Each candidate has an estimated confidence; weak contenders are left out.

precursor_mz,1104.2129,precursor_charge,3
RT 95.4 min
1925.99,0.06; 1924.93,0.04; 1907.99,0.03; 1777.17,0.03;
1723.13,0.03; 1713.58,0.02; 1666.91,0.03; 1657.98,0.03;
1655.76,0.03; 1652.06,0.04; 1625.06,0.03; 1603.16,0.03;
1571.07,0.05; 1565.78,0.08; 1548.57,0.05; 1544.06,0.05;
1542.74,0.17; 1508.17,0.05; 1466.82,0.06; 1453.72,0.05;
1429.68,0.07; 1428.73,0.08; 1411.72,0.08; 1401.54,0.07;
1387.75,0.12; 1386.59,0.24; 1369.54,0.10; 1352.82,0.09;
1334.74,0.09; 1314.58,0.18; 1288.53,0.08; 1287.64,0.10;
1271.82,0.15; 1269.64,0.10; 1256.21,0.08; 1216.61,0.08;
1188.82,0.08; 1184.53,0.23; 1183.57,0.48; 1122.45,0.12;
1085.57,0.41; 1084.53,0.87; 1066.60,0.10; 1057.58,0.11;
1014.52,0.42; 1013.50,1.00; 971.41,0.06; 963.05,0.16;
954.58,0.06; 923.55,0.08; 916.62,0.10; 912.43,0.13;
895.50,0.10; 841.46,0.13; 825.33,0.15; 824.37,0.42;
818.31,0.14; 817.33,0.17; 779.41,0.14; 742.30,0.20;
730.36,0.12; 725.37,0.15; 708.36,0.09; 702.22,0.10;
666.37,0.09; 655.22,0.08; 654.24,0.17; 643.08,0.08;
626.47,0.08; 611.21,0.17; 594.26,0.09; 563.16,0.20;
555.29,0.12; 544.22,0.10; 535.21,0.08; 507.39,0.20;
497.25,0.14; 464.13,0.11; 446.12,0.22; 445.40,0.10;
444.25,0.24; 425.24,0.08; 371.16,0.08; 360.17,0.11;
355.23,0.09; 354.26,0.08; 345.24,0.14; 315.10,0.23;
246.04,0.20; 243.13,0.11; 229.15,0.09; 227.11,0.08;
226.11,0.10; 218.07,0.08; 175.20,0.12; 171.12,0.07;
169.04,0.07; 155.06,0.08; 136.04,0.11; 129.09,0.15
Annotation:
mz,ion
175.20,y1 +R
345.24,y3 +GI
444.25,y4 +V
730.36,y7 +GND
817.33,y8 +S
1013.50,y10 +PV
507.39,y10++
1084.53,y11 +A
1183.57,y12 +V
1314.58,y13 +M
1428.73,y14 +N
1542.74,y15 +N
1924.93,y19
963.05,y19++
246.04,b2 +NM
464.13,b4 +SM
563.16,b5 +V
1216.61,b12
1287.64,b13 +A
1386.59,b14 +V
742.30,b15++ +P
1066.60,y11-H2O
1411.72,y14-NH3
1907.99,y19-NH3
315.10,b3-H2O
446.12,b4-H2O
971.41,b10-H2O
1369.54,b14-NH3
218.07,a2
535.21,a5
445.40,y4 M+1
1014.52,y10 M+1
1085.57,y11 M+1
1184.53,y12 M+1
1288.53,b13 M+1
1387.75,b14 M+1
1429.68,y14 M+1
Peptide candidates:
1. NMSMVPSAGNQVAVPTALNNMVAPVSGNDVGIR - 99%
Elemental formula: C138H232N42O46S3
Calculated monoisotopic mass: 3309.6268 Da
Precursor error: -3.0 ppm
Matched intensity: 56%
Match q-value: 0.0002
Protein: MGC81274 protein (sdcbp.L, Q66JA3)
Location: 69-101
Neutral mass: 3309.617 Da

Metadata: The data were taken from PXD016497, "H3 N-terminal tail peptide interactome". Biological source: Xenopus laevis. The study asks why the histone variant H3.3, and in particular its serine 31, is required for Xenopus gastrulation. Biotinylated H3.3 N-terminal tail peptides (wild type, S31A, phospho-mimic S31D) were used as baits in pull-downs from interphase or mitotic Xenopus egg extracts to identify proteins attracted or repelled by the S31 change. Sample details: material: egg extract; extract: biotinylated H3.3 N-terminal tail peptide pull-down, streptavidin beads. The enzyme used for digestion was trypsin. Run on Orbitrap Fusion, fragmented with HCD. Expect fragment mass errors of up to 0.5 m/z.